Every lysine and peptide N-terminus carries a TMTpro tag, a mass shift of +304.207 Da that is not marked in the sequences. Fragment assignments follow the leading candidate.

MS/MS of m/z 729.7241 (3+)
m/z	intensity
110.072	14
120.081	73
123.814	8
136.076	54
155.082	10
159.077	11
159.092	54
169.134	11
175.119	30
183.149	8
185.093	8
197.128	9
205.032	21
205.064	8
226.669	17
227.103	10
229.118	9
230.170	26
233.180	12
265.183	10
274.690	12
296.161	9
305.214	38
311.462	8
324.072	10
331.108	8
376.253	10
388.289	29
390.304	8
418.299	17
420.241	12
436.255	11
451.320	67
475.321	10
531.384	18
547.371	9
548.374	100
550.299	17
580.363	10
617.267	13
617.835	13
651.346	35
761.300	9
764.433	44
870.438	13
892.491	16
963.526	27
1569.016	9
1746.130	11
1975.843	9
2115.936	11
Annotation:
y1	451.32
y2	548.37
y2++	274.69
b1	436.26
b2	550.30
b3	651.35
b4	764.43
b5	892.49
b6	963.53
imm. W	159.09
intact tag	305.21
Peptide candidates:
- MNTLQAIWMMDPK (99%)
Modifications: only the fixed ones
Intensity explained: 41%
Backbone bonds with an ion: 8 of 12
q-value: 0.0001
Organism: Homo sapiens
Precursor neutral mass: 2186.150 Da

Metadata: The sample was obtained from Homo sapiens. The sample: strain: LNCaP; material: nuclear lysate. Protein cleavage by trypsin. Note that the data were acquired on Orbitrap Exploris 480 with HCD fragmentation.